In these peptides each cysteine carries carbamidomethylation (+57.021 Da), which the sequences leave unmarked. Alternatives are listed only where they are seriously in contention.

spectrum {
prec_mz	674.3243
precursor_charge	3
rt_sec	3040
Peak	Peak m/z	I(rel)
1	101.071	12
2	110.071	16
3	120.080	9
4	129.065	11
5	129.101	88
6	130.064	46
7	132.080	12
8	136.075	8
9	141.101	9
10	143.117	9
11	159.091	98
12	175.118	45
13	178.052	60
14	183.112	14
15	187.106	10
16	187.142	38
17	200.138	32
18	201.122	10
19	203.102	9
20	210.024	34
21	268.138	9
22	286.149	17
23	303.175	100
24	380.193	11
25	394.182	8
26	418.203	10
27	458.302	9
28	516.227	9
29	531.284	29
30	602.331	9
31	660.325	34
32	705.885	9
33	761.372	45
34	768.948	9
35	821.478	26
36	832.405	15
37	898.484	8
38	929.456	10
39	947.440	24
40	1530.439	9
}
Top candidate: STKPTTTDLEWTELDQR (good, 90%)
Mods: none; Matched intensity: 44%; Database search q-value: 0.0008; Organism: Streptomyces coelicolor; Order not shown by the fragments: S1-D8, L9-W11
Ions assigned: 175.118 (y1) | 303.175 (y2) | 418.203 (y3) | 531.284 (y4) | 660.325 (y5) | 761.372 (y6) | 832.405 (b8) | 286.149 (y2-17) | 203.102 (TT internal) | 516.227 (PTTTD internal) | 101.071 (imm. Q) | 159.091 (imm. W)

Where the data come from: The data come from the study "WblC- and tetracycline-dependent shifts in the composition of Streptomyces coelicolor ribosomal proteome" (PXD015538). In terms of species, the sample is from Streptomyces coelicolor A3(2). Sample conditions: strain: A3(2); material: 70S ribosome fraction; genotype: wild type; treatment: untreated. enzyme=trypsin. Fragmentation by HCD; spectra measured on Q Exactive.